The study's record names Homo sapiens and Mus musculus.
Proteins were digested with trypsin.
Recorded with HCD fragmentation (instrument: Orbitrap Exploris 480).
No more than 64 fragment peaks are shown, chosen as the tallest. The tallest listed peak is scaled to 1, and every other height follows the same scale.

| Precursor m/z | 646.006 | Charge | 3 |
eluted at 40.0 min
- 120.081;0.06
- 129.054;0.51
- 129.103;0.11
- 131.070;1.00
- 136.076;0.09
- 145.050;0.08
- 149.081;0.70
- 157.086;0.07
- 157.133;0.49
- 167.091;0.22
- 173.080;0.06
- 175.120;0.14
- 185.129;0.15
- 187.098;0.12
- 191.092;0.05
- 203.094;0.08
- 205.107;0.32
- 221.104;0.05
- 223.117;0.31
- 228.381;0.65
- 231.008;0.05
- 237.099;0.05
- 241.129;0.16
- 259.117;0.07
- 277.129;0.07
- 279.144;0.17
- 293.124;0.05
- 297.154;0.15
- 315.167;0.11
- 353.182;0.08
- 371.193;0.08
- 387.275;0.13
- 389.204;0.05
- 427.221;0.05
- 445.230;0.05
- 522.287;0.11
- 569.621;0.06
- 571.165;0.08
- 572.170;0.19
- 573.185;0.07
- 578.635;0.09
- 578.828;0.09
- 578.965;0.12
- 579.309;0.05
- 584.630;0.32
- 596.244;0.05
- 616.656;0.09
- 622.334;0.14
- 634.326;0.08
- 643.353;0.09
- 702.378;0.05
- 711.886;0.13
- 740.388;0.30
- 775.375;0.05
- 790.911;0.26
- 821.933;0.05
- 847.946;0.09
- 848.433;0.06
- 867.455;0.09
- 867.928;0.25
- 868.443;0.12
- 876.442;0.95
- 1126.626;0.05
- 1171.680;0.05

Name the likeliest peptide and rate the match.
ALGNTGHEIGRQAEDVIR
Confidence in the match: 0.99

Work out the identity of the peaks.
  157.13 a2
  175.12 y1
  185.13 b2
  387.28 y3
  522.29 y9^2+
  578.83 y10^2+
  584.63 y16^3+
  643.35 y11^2+
  702.38 y6
  711.89 y12^2+
  740.39 y13^2+
  775.38 b15^2+
  790.91 y14^2+
  847.95 y15^2+
  867.46 y16-H2O^2+
  867.93 y16-NH3^2+
  876.44 y16^2+